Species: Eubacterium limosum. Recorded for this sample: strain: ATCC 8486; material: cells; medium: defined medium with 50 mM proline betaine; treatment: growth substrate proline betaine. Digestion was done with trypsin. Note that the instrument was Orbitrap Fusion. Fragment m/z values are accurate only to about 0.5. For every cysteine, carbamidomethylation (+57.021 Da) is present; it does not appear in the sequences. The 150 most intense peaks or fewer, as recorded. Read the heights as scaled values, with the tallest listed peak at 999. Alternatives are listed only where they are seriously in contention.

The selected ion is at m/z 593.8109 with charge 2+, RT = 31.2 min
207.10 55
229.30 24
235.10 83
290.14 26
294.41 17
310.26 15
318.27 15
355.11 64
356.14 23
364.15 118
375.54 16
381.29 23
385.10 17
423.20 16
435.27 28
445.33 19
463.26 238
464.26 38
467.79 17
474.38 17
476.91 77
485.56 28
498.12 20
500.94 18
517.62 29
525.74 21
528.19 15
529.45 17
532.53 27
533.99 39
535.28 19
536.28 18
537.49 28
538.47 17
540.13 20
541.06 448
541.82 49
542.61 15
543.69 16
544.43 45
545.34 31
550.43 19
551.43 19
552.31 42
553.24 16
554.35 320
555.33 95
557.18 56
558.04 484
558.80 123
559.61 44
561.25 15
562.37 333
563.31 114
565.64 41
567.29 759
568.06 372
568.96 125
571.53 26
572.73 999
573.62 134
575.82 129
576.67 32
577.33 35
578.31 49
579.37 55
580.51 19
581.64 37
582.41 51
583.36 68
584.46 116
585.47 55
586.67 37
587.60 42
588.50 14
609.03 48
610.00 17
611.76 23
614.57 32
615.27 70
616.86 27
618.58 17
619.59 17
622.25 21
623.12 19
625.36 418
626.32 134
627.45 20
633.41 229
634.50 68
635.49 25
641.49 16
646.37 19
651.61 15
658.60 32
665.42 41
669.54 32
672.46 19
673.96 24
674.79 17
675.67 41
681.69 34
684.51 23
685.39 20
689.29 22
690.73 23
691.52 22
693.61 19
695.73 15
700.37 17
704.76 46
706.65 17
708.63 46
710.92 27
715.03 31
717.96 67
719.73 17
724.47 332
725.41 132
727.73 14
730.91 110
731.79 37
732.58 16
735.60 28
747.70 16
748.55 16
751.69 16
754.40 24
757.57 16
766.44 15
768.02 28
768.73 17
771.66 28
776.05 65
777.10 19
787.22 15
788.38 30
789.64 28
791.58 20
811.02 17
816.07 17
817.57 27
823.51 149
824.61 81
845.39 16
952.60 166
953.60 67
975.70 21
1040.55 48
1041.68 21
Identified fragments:
- y(4), 554.35
- y(5), 625.36
- y(6), 724.47
- y(7), 823.51
- y(8), 952.60
- b(2), 235.10
- b(3), 364.15
- b(4), 463.26
- b(5), 562.37
- b(6), 633.41
- b(9), 1040.55
- a(2), 207.10
- a(4), 435.27
- b(4) isotope, 464.26
- y(4) isotope, 555.33
- b(5) isotope, 563.31
- y(5) isotope, 626.32
- b(6) isotope, 634.50
- y(6) isotope, 725.41
- y(7) isotope, 824.61
- y(8) isotope, 953.60
- b(9) isotope, 1041.68
Candidate: SFEVVAPYFK
Certainty: 0.99
Theoretical neutral mass: 1185.6070 Da | Precursor error: +0.2 ppm | Intensity explained: 32% | Backbone bonds with an ion: 6 of 9 | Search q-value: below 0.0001 | Precursor neutral mass: 1185.607 Da | Order taken from the database: S1-F2, P7-F9